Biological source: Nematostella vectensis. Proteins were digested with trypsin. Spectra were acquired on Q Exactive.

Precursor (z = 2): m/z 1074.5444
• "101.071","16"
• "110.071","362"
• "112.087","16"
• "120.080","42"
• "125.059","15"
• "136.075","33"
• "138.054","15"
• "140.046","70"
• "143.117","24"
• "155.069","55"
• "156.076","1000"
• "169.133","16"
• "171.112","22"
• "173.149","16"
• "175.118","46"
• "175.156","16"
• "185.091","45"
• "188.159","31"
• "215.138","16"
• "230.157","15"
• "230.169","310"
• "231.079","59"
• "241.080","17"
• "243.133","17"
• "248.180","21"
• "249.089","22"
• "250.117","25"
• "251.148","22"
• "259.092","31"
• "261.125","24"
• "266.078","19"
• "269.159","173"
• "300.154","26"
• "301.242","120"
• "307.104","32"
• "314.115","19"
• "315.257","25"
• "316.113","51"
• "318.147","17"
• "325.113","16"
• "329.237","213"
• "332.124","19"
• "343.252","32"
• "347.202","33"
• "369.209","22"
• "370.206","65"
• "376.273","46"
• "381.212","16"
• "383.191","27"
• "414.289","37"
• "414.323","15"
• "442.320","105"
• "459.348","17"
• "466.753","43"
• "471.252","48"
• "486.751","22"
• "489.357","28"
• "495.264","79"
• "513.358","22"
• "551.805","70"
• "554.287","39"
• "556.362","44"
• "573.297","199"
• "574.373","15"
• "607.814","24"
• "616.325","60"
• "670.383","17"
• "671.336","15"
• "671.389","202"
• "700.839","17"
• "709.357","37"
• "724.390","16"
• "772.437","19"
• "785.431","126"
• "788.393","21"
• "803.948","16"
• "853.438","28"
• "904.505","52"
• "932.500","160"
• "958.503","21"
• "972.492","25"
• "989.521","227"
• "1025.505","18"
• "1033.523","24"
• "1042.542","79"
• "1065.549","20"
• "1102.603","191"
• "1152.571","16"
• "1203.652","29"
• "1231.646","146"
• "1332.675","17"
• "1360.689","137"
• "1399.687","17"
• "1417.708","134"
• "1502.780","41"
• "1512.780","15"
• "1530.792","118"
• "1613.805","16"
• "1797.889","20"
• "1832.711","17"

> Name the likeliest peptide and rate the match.
[TMT6plex]-VINDNFGLEEGLM[Oxidation]TTIH
How sure: secure, 99%
Alternative assignments: n/a

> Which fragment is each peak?
156.076 -> y1, 110.071 -> H immonium, 230.169 -> intact tag, 989.521 -> b7, 329.237 -> b1, 671.389 -> b4, 1102.603 -> b8, 269.159 -> y2, 932.500 -> b6, 1231.646 -> b9, 1360.689 -> b10, 1417.708 -> b11, 785.431 -> b5, 301.242 -> a1, 1530.792 -> b12, 442.320 -> b2, 1042.542 -> precursor-CH4SO++, 370.206 -> y3, 231.079 -> internal M[Oxidation]T-H2O, 904.505 -> a6, 316.113 -> internal EEG, 471.252 -> y4, 556.362 -> b3, 120.080 -> F immonium, 554.287 -> y5-CH4SO, 259.092 -> internal EE, 1203.652 -> a9, 853.438 -> y8-CH4SO, 300.154 -> internal GLE, 972.492 -> b7-NH3, 261.125 -> internal LM[Oxidation], 143.117 -> internal GL-CO, 249.089 -> internal M[Oxidation]T, 171.112 -> internal GL, 251.148 -> y2-H2O, 788.393 -> y7, 1399.687 -> b11-H2O, 243.133 -> internal LE, 318.147 -> internal GLM[Oxidation], 241.080 -> internal EE-H2O, 724.390 -> y7-CH4SO, 215.138 -> internal TI, 1512.780 -> b12-H2O, 414.323 -> a2

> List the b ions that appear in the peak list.
b1, b2, b3, b4, b5, b6, b7, b8, b9, b10, b11 and b12.